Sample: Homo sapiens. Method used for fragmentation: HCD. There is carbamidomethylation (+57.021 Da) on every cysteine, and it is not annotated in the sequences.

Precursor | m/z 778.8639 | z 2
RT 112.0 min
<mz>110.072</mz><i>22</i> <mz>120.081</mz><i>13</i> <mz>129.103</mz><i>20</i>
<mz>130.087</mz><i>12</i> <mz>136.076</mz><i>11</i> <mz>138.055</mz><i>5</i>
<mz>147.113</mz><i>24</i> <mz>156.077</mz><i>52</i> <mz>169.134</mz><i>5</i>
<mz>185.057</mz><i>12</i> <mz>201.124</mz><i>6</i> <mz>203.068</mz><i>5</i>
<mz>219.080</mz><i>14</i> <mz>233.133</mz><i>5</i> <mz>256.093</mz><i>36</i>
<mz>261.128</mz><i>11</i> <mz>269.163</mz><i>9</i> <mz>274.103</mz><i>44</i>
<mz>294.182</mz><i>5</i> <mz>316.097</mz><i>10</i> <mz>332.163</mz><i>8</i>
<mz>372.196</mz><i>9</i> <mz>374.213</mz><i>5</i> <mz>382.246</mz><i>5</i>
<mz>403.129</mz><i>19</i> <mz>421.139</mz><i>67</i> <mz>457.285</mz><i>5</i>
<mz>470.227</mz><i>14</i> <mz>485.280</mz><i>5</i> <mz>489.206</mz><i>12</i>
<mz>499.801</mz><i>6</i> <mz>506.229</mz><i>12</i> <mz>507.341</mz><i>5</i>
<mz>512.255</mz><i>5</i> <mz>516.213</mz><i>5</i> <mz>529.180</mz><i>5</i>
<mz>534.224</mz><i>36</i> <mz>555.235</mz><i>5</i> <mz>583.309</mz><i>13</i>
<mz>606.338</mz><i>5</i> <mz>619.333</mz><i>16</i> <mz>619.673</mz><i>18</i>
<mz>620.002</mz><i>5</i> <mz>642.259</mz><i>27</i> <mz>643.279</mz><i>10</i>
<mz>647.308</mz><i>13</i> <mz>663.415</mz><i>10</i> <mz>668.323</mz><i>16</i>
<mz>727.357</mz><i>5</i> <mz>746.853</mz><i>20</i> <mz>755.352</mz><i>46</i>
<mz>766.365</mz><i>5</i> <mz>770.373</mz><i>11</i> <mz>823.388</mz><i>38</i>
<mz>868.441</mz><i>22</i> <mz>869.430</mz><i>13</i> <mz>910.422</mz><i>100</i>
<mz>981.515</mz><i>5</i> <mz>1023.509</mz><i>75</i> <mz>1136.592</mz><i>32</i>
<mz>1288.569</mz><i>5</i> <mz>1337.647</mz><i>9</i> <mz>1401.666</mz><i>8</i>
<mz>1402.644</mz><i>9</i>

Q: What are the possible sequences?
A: DSAM[Oxidation]LLSGCSHLLH, probability 99%

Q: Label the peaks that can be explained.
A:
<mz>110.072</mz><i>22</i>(imm. H) <mz>120.081</mz><i>13</i>(?) <mz>129.103</mz><i>20</i>(?)
<mz>130.087</mz><i>12</i>(?) <mz>136.076</mz><i>11</i>(?) <mz>138.055</mz><i>5</i>(?)
<mz>147.113</mz><i>24</i>(?) <mz>156.077</mz><i>52</i>(y1) <mz>169.134</mz><i>5</i>(?)
<mz>185.057</mz><i>12</i>(b2-H2O) <mz>201.124</mz><i>6</i>(int LS) <mz>203.068</mz><i>5</i>(b2)
<mz>219.080</mz><i>14</i>(int AM[Oxidation]) <mz>233.133</mz><i>5</i>(int M[Oxidation]L-CO) <mz>256.093</mz><i>36</i>(b3-H2O)
<mz>261.128</mz><i>11</i>(int M[Oxidation]L) <mz>269.163</mz><i>9</i>(y2) <mz>274.103</mz><i>44</i>(b3)
<mz>294.182</mz><i>5</i>(?) <mz>316.097</mz><i>10</i>(?) <mz>332.163</mz><i>8</i>(int AM[Oxidation]L)
<mz>372.196</mz><i>9</i>(?) <mz>374.213</mz><i>5</i>(int M[Oxidation]LL) <mz>382.246</mz><i>5</i>(y3)
<mz>403.129</mz><i>19</i>(b4-H2O) <mz>421.139</mz><i>67</i>(b4) <mz>457.285</mz><i>5</i>(?)
<mz>470.227</mz><i>14</i>(b5-CH4SO) <mz>485.280</mz><i>5</i>(?) <mz>489.206</mz><i>12</i>(?)
<mz>499.801</mz><i>6</i>(?) <mz>506.229</mz><i>12</i>(a5) <mz>507.341</mz><i>5</i>(?)
<mz>512.255</mz><i>5</i>(y9++) <mz>516.213</mz><i>5</i>(b5-H2O) <mz>529.180</mz><i>5</i>(?)
<mz>534.224</mz><i>36</i>(b5) <mz>555.235</mz><i>5</i>(?) <mz>583.309</mz><i>13</i>(b6-CH4SO)
<mz>606.338</mz><i>5</i>(y5) <mz>619.333</mz><i>16</i>(?) <mz>619.673</mz><i>18</i>(?)
<mz>620.002</mz><i>5</i>(?) <mz>642.259</mz><i>27</i>(?) <mz>643.279</mz><i>10</i>(?)
<mz>647.308</mz><i>13</i>(b6) <mz>663.415</mz><i>10</i>(?) <mz>668.323</mz><i>16</i>(?)
<mz>727.357</mz><i>5</i>(?) <mz>746.853</mz><i>20</i>(?) <mz>755.352</mz><i>46</i>(?)
<mz>766.365</mz><i>5</i>(y6) <mz>770.373</mz><i>11</i>(?) <mz>823.388</mz><i>38</i>(y7)
<mz>868.441</mz><i>22</i>(?) <mz>869.430</mz><i>13</i>(?) <mz>910.422</mz><i>100</i>(y8)
<mz>981.515</mz><i>5</i>(?) <mz>1023.509</mz><i>75</i>(y9) <mz>1136.592</mz><i>32</i>(y10)
<mz>1288.569</mz><i>5</i>(b12) <mz>1337.647</mz><i>9</i>(b13-CH4SO) <mz>1401.666</mz><i>8</i>(b13)
<mz>1402.644</mz><i>9</i>(?)

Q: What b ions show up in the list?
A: b2, b3, b4, b5, b6, b12 and b13.

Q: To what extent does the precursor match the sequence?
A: theoretical_mz=778.8634; error=+0.6 ppm.

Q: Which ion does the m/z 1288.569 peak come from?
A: Peak m/z 1288.569 -> b12: the first 12 residues (DSAMLLSGCSHL), charge 1+.